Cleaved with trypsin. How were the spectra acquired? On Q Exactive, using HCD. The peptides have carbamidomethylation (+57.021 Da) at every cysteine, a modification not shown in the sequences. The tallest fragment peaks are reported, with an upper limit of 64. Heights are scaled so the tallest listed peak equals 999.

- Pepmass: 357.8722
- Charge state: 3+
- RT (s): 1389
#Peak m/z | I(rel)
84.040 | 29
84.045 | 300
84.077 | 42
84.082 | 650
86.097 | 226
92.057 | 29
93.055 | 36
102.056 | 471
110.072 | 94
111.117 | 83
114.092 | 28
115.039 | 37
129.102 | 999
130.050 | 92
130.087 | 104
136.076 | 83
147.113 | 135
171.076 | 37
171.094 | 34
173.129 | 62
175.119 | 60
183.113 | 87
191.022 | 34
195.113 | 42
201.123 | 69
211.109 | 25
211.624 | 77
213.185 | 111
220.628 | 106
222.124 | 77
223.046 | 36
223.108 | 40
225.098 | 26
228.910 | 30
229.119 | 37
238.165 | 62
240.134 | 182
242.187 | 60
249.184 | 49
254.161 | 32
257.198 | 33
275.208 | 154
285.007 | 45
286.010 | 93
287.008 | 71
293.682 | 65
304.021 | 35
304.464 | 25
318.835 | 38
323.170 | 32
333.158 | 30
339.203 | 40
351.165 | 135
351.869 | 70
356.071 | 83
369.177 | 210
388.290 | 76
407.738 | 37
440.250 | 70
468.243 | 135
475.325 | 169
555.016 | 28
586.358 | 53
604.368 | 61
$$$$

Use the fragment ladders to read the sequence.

The uncharged mass of the precursor at m/z 357.8722 (3+) is 1070.595 Da.

y series read C-terminus first; origin at water plus a proton (19.018):
y1 147.113: +128.095 = K
y2 275.208: +128.095 = K
y3 388.290: +113.082 = L/I
y4 475.325: +87.035 = S
y5 604.368: +129.043 = E
Between the last y ion and the whole peptide (MH+): 467.23 = an open gap

Start at 1.007 (a proton) and follow the b series from the N-terminus:
b? 240.134: +239.127 = an open gap
b? 369.177: +129.043 = E
b? 468.243: +99.066 = V

That gives <gap 239.127>EVESLKK; these steps do not settle the rest. L = Leu or Ile.

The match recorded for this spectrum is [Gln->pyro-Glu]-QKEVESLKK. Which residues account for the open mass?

- [Gln->pyro-Glu]-QK: calculated 239.127, observed 239.127
Its calculated mass is 1070.597 Da, and the precursor gives 1070.595.

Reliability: 99%
Assignments:
84.045,a1
84.082,imm K-NH3
86.097,imm L/I
102.056,imm E
129.102,y1-H2O
130.087,y1-NH3
147.113,y1
222.124,b2-H2O
223.108,b2-NH3
238.165,y4++
240.134,b2
257.198,y2-H2O
275.208,y2
293.682,y5-H2O++
351.165,b3-H2O
351.869,precursor-H2O+++
369.177,b3
388.290,y3
407.738,y7-H2O++
440.250,a4
468.243,b4
475.325,y4
586.358,y5-H2O
604.368,y5